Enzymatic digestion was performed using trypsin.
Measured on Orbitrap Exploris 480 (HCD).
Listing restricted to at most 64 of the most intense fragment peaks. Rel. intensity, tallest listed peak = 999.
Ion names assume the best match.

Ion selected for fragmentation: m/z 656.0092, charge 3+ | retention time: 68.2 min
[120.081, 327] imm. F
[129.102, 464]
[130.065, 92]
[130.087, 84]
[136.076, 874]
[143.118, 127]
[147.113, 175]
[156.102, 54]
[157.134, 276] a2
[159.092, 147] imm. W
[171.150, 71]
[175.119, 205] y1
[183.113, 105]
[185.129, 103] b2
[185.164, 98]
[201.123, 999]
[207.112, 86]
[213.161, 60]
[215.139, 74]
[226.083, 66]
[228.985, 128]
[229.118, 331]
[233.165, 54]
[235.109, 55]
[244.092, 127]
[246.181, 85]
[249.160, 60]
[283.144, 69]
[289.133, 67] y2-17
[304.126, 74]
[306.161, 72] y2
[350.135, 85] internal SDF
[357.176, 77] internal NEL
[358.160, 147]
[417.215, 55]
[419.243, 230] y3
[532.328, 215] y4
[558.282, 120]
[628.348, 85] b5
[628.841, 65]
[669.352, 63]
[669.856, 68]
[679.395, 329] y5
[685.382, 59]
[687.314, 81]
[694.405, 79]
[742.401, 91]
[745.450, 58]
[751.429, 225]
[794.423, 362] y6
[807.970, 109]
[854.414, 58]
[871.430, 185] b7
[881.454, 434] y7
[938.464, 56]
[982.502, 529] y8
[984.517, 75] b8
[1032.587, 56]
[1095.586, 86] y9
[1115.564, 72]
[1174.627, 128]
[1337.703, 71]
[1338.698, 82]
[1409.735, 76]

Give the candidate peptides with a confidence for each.
ALKEWNELTSDFIIMR, very strong

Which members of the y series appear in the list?
y1, y2, y3, y4, y5, y6, y7, y8 and y9.

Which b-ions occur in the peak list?
b2, b5, b7 and b8.

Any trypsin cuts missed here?
Uncut after K3; total 1.

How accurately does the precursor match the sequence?
The error is +1.4 ppm relative to the theoretical m/z of 656.0083.